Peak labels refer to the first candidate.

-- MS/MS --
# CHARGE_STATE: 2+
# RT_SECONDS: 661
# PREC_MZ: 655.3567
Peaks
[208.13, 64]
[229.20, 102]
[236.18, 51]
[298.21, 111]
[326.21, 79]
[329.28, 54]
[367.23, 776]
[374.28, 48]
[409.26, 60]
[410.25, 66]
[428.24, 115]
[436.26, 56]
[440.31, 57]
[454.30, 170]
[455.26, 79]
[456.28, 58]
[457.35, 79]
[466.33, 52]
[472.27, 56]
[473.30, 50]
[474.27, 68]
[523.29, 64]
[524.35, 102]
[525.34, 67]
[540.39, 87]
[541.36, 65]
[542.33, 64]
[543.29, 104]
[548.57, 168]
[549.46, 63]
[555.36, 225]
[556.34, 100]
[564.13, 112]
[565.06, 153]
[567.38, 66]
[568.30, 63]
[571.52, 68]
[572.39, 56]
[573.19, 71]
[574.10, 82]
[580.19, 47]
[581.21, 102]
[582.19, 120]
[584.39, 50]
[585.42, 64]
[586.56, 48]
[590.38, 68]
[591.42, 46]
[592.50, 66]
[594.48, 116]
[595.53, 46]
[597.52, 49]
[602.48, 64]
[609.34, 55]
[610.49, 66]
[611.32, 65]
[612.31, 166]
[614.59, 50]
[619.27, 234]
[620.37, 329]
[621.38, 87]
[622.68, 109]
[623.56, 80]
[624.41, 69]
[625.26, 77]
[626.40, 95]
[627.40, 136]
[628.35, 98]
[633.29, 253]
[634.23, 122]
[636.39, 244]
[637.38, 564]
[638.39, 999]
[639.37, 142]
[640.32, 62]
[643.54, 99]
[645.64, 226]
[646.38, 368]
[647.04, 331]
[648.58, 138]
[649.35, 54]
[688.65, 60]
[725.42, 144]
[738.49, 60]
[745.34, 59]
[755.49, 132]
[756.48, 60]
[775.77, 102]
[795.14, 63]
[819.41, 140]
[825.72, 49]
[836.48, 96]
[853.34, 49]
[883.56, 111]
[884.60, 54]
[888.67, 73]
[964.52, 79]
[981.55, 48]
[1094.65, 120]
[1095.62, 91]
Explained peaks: 329.28 = b3, 409.26 = y4-H2O, 440.31 = b4-NH3, 457.35 = b4, 555.36 = y5, 556.34 = y5 isotope, 565.06 = b11 2+, 567.38 = b5-H2O, 585.42 = b5, 646.38 = precursor-H2O 2+, 725.42 = y7, 738.49 = b7-NH3, 755.49 = b7, 756.48 = b7 isotope, 836.48 = y8-NH3, 853.34 = y8, 883.56 = b8, 884.60 = b8 isotope, 964.52 = y9-NH3, 981.55 = y9, 1094.65 = y10, 1095.62 = y10 isotope
Assignment: SKLQQGIKSGTY
Confidence: high
Modified residues: none | Monoisotopic mass: 1308.7038 Da | Mass error: -3.8 ppm | Share of listed intensity explained: 19% | Cleavages seen: 7 of 11 | Protein match: Exosome complex exonuclease RRP44 (DIS3, Q9Y2L1) | Protein's organism: Homo sapiens | Order not shown by the fragments: S1-K2, G6-I7, S9-T11

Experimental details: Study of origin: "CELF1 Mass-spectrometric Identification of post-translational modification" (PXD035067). The specimen is from Homo sapiens. The protease here was chymotrypsin. The spectra come from Orbitrap Fusion Lumos, and fragmentation was by CID. Fragment m/z values are accurate only to about 0.5.